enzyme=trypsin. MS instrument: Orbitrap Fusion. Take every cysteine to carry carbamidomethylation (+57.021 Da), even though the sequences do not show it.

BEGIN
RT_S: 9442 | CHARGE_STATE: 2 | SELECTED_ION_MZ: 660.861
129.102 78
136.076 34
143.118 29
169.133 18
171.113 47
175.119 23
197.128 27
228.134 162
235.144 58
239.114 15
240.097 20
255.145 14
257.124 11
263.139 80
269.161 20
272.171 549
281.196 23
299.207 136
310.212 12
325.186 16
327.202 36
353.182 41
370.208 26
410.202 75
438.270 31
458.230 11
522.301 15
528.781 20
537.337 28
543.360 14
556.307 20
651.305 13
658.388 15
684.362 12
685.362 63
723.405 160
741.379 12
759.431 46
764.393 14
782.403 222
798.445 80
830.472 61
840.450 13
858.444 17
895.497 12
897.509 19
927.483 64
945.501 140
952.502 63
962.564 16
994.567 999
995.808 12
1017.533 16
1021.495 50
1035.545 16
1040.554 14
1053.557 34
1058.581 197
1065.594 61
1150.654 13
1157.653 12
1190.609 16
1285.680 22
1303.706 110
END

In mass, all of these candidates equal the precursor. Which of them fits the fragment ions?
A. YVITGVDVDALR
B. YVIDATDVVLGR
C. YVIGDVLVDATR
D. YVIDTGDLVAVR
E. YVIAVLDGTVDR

Answer: B
Matches among the b and y ions: 5 for A, 9 for B, 5 for C, 6 for D and 5 for E.

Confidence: 99%
Peak annotations: Y immonium (136.08) | y1 (175.12) | a2 (235.14) | b2 (263.14) | y5 (543.36) | y6 (658.39) | y7 (759.43) | y8 (830.47) | y9-18 (927.48) | y9 (945.50) | y10 (1058.58) | y11 (1157.65)